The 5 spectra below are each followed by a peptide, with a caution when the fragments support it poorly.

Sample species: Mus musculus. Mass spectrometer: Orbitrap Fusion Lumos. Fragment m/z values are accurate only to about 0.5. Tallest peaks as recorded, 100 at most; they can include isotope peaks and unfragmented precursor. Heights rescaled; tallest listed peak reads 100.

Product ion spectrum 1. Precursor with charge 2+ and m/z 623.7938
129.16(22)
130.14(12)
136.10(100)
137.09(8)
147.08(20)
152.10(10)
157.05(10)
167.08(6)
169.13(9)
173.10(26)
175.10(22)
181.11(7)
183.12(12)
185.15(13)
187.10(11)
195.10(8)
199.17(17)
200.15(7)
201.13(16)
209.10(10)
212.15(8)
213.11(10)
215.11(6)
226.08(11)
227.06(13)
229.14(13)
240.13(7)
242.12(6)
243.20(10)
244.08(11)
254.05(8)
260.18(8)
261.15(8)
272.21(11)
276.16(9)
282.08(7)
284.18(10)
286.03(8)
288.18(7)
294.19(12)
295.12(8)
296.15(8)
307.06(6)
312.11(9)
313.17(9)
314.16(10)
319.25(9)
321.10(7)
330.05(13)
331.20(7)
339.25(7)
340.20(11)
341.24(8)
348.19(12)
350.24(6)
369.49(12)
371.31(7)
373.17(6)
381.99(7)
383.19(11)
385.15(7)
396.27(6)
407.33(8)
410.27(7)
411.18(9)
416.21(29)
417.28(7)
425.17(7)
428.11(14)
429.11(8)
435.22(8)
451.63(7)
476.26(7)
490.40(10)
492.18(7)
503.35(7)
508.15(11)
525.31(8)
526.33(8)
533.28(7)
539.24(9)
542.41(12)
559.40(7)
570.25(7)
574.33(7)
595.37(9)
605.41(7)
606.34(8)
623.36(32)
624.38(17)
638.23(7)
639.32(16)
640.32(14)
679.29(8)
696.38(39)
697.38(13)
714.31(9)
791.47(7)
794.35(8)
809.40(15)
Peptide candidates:
- EPLLGPGS[+79.9663]PGSR - 0.90
- EPLLGPGSPGS[+79.9663]R - 0.05
Annotated peaks, assuming the first: 696.38 -> y8-H3PO4, 416.21 -> y4, 175.10 -> y1, 199.17 -> a2, 639.32 -> y7-H3PO4, 809.40 -> y9-H3PO4, 697.38 -> y8-H3PO4 isotope, 227.06 -> b2, 340.20 -> b3, 244.08 -> y2-H2O, 209.10 -> b2-H2O, 157.05 -> y1-H2O, 312.11 -> a3, 319.25 -> y3, 794.35 -> y8, 435.22 -> b4-H2O, 425.17 -> a4, 417.28 -> y4 isotope, 492.18 -> b5-H2O

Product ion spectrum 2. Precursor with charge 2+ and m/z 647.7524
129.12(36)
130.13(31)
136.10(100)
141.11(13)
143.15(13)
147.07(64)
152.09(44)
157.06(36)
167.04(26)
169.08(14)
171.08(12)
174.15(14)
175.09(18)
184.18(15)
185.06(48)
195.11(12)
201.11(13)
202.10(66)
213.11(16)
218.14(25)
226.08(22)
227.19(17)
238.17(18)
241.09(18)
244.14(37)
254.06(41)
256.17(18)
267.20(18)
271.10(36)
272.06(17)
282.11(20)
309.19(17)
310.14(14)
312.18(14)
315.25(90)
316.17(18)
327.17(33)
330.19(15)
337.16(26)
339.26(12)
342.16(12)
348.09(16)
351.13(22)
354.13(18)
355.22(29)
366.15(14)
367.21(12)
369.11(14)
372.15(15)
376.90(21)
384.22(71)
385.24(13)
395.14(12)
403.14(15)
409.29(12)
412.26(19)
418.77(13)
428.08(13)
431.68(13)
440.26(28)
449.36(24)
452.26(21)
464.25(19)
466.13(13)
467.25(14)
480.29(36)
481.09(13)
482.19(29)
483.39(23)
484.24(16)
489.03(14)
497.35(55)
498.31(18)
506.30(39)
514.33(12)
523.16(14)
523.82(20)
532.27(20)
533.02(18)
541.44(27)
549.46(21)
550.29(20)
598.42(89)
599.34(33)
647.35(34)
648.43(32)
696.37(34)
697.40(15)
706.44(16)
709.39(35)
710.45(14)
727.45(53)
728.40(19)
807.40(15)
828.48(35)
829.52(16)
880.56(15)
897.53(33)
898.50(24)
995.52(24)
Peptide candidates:
- SNS[+79.9663]TETLS[+79.9663]PAK - 0.60
- S[+79.9663]NSTETLS[+79.9663]PAK - 0.30
- SNST[+79.9663]ETLS[+79.9663]PAK - 0.05
Annotated peaks, assuming the first: 315.25 -> y3, 598.42 -> y6-H3PO4, 384.22 -> y4-H3PO4, 202.10 -> b2, 147.07 -> y1, 497.35 -> y5-H3PO4, 727.45 -> y7-H3PO4, 185.06 -> b2-NH3, 129.12 -> y1-H2O, 271.10 -> b3-H3PO4, 828.48 -> y8-H3PO4, 696.37 -> y6, 482.19 -> y4, 218.14 -> y2, 995.52 -> y9-H3PO4, 351.13 -> b3-H2O, 728.40 -> y7-H3PO4 isotope, 498.31 -> y5-H3PO4 isotope, 829.52 -> y8-H3PO4 isotope, 807.40 -> y7-H2O, 372.15 -> b4-H3PO4, 697.40 -> y6 isotope, 184.18 -> b2-H2O, 174.15 -> a2, 369.11 -> b3, 201.11 -> y2-NH3, 385.24 -> y4-H3PO4 isotope

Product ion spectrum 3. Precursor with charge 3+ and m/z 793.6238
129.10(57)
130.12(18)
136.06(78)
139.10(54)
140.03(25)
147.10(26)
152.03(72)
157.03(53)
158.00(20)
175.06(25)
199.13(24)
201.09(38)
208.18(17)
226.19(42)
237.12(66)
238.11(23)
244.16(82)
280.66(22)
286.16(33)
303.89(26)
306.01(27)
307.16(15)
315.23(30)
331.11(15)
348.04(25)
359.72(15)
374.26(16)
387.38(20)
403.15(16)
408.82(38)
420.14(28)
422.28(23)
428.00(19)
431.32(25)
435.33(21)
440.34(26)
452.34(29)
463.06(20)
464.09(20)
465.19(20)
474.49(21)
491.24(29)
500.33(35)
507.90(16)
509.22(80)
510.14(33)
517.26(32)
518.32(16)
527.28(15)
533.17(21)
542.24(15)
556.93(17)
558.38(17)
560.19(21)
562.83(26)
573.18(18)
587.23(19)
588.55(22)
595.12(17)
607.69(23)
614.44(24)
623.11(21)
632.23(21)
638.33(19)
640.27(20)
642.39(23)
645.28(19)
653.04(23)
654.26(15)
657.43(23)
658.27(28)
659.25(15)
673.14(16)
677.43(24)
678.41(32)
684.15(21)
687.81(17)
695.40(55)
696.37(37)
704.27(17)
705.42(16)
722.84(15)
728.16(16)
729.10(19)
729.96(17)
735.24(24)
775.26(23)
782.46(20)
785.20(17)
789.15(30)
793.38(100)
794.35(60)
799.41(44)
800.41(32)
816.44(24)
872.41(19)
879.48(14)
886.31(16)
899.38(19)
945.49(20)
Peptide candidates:
- ERGPS[+79.9663]PEGSSSSES[+79.9663]S[+79.9663]PEHAPK - 0.40
- ERGPS[+79.9663]PEGSSSS[+79.9663]ESS[+79.9663]PEHAPK - 0.20
- ERGPS[+79.9663]PEGSSS[+79.9663]SESS[+79.9663]PEHAPK - 0.10
- ERGPS[+79.9663]PEGSS[+79.9663]SSESS[+79.9663]PEHAPK - 0.05
- other - 0.25
Annotated peaks, assuming the first: 244.16 -> y2, 509.22 -> b5-H3PO4, 129.10 -> y1-H2O, 226.19 -> y2-H2O, 286.16 -> b2, 510.14 -> b5-H3PO4 isotope, 678.41 -> y6, 315.23 -> y3, 452.34 -> y4, 658.27 -> y11++, 440.34 -> b4 or b9-H3PO4++, 147.10 -> y1, 422.28 -> b4-H2O, 872.41 -> b8-H2O, 704.27 -> b6, 527.28 -> b11-H3PO4++, 879.48 -> b9-H3PO4

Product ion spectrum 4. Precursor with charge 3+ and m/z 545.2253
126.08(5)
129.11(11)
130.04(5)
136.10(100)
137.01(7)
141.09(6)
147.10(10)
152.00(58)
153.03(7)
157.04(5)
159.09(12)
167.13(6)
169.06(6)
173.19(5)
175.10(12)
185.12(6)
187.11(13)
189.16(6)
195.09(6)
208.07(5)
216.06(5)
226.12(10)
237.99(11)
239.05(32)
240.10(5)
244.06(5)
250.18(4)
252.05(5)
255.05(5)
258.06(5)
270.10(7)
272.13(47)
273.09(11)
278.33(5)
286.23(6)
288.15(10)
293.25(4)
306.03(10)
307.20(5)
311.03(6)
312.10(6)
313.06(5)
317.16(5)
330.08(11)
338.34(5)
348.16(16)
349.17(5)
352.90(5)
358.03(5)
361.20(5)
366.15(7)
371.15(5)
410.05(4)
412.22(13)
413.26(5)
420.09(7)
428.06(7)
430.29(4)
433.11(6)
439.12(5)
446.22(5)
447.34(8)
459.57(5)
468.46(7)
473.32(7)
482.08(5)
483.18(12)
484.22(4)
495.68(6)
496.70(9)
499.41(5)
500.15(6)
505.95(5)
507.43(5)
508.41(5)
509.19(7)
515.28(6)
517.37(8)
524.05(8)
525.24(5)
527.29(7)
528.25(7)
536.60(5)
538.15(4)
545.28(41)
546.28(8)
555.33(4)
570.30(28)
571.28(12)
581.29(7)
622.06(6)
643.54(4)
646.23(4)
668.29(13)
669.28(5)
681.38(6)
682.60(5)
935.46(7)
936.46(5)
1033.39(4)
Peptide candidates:
- VSTSQAS[+79.9663]PQSAAS[+79.9663]PR - 0.90
Annotated peaks: 272.13 -> y2, 570.30 -> y6-H3PO4, 412.22 -> y4-H3PO4, 187.11 -> b2, 668.29 -> y6, 159.09 -> a2, 571.28 -> y6-H3PO4 isotope, 483.18 -> y5-H3PO4, 175.10 -> y1, 288.15 -> b3, 270.10 -> b3-H2O, 169.06 -> b2-H2O, 413.26 -> y4-H3PO4 isotope, 669.28 -> y6 isotope, 439.12 -> y3, 484.22 -> y5-H3PO4 isotope

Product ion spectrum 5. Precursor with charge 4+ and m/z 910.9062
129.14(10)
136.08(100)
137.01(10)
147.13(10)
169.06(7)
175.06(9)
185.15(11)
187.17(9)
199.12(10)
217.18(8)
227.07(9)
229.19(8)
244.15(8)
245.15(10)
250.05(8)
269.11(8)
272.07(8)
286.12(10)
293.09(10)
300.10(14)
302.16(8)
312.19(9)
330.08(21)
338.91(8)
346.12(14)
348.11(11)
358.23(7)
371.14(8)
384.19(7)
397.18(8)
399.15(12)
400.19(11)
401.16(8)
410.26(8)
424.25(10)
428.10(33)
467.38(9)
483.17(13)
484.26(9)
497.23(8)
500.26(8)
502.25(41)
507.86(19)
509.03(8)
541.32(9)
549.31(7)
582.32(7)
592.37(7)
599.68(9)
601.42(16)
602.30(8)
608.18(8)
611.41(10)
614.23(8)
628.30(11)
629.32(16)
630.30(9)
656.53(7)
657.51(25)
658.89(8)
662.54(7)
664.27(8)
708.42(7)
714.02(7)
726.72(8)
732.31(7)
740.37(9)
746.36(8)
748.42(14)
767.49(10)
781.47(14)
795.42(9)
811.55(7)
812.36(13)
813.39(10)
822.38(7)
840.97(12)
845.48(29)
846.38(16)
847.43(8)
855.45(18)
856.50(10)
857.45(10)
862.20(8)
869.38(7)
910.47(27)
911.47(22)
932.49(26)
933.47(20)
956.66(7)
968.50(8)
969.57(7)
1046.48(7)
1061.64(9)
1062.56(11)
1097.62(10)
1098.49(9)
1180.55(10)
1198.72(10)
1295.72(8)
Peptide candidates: unknown